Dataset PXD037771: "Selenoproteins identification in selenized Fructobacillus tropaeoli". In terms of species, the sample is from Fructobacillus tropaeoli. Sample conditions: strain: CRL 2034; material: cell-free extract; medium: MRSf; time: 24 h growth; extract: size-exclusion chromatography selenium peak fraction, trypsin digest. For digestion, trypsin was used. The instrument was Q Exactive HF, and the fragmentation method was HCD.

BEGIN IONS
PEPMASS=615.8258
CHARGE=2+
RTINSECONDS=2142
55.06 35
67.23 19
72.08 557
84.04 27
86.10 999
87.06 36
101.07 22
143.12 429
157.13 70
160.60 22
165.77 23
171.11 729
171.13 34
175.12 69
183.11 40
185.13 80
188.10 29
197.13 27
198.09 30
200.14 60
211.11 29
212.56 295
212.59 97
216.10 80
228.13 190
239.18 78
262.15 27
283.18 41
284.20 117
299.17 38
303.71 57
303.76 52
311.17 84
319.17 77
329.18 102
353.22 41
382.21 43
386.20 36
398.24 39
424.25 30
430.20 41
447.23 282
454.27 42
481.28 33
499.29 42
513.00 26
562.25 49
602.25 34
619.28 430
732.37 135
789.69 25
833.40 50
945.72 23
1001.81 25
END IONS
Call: VALNTLGDQGSR
Confidence: near certain
PTMs: none
Monoisotopic mass: 1229.6364 Da
Matched intensity: 82%
Protein match: Histidine--tRNA ligase (hisS, A0ABN9YIN2)
Measured neutral mass: 1229.637 Da
Order taken from the database: V1-A2
Annotation:
175.12 → y1 +R
262.15 → y2 +S
319.17 → y3 +G
447.23 → y4 +Q
562.25 → y5 +D
619.28 → y6 +G
732.37 → y7 +L
833.40 → y8 +T
171.11 → b2 +VA
284.20 → b3 +L
398.24 → b4 +N
499.29 → b5 +T
430.20 → y4-NH3
602.25 → y6-NH3
481.28 → b5-H2O
143.12 → a2
157.13 → int AL-CO
185.13 → int AL
188.10 → int NT-CO
198.09 → int NT-H2O
200.14 → int LN-CO
216.10 → int NT
228.13 → int LN
299.17 → int ALN
311.17 → int LNT-H2O
329.18 → int LNT
386.20 → int NTLG
72.08 → imm V
84.04 → imm Q-NH3
86.10 → imm L/I
87.06 → imm N
101.07 → imm Q